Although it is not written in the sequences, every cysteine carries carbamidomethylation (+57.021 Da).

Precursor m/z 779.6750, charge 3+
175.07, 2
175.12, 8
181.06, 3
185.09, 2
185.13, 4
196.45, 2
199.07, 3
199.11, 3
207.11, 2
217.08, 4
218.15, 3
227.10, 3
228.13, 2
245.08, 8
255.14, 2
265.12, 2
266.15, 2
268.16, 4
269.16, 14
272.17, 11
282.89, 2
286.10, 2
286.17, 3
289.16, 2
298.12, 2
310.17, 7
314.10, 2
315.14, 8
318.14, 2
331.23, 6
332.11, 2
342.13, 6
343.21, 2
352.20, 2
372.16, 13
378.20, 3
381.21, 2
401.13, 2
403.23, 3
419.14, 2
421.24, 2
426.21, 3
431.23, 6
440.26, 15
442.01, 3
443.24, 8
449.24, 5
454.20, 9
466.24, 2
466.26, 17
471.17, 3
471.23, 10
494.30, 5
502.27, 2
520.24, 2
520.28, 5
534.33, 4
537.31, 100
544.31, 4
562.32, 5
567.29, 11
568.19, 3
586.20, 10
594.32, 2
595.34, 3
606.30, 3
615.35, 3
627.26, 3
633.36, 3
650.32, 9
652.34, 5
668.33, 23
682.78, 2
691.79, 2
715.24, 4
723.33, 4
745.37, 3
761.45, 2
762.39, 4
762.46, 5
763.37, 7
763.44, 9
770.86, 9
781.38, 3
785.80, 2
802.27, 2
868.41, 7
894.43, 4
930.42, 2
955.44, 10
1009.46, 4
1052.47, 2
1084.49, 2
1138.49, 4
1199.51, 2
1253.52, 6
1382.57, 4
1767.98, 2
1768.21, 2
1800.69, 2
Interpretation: TSQHLTPEDEDESSEDPPAPR (prob. 99%)
PTMs: none
Molecular formula: C95H145N27O42
Explained intensity: 59%
Cleavages seen: 16 of 20
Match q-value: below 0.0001
From protein: PEST proteolytic signal-containing nuclear protein (PCNP, A0A671WT71)
Protein's organism: Sparus aurata
Order not shown by the fragments: T1-H4, P7-E8
Ion assignments: internal SS 175.07, y1+ 175.12, internal ES-H2O 199.07, internal TP 199.11, internal ES 217.08, internal PE 227.10, internal ED 245.08, y2-NH3+ 255.14, internal PPA 266.15, y5++ 269.16, y2+ 272.17, internal DES-H2O 314.10, internal DES 332.11, internal PED 342.13, y3+ 343.21, internal HLT 352.20, internal DESS 419.14, a4+ 426.21, y4+ 440.26, b4+ 454.20, internal SQHL 466.24, internal PEDE 471.17, y5+ 537.31, b5+ 567.29, internal PEDED 586.20, b11++ 627.26, b6-H2O+ 650.32, y6+ 652.34, b6+ 668.33, b12-H2O++ 682.78, b12++ 691.79, internal PEDEDE 715.24, y7-H2O+ 763.37, y7+ 781.38, y8+ 868.41, b8+ 894.43, y9+ 955.44, b9+ 1009.46, y10+ 1084.49, b10+ 1138.49, y11+ 1199.51, b11+ 1253.52, b12+ 1382.57, b16+ 1800.69

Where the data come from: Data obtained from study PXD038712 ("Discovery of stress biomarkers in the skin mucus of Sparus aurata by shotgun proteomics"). Biological source: Sparus aurata. Sample details: material: skin mucus; treatment: hypoxia. Peptides were produced with trypsin as the protease. Analysis was carried out on Q Exactive.